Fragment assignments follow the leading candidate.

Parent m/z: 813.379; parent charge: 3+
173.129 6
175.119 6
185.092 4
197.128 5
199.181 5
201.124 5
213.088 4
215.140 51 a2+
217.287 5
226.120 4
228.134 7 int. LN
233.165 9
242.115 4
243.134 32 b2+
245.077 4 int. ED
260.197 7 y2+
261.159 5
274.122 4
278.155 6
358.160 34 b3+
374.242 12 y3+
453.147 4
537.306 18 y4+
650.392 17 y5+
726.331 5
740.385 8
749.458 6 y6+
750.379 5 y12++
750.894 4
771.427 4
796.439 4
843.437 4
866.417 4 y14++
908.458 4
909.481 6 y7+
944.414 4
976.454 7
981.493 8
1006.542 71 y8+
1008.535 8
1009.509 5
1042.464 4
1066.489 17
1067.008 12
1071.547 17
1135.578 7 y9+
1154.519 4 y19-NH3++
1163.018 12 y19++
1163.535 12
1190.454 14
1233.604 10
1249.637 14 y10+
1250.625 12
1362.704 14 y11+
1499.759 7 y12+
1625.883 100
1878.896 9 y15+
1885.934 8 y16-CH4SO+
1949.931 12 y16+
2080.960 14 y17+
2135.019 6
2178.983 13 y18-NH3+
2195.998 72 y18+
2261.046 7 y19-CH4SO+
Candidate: IEDMAM(+15.99)MTHLNEPC(+57.02)VLYNLK (confidence 0.70); or IEDMAMM(+15.99)THLNEPC(+57.02)VLYNLK (confidence 0.20); or IEDM(+15.99)AMMTHLNEPC(+57.02)VLYNLK (confidence 0.05)
These differ only in where the modification sits.

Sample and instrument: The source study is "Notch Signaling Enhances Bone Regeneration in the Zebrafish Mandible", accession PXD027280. The origin of the sample is Danio rerio. Sample conditions: material: regenerating mandible tissue. The enzyme used for digestion was trypsin. MS/MS acquired on Q Exactive HF. Fragment peaks have been charge-reduced to 1+ wherever their charge could be determined.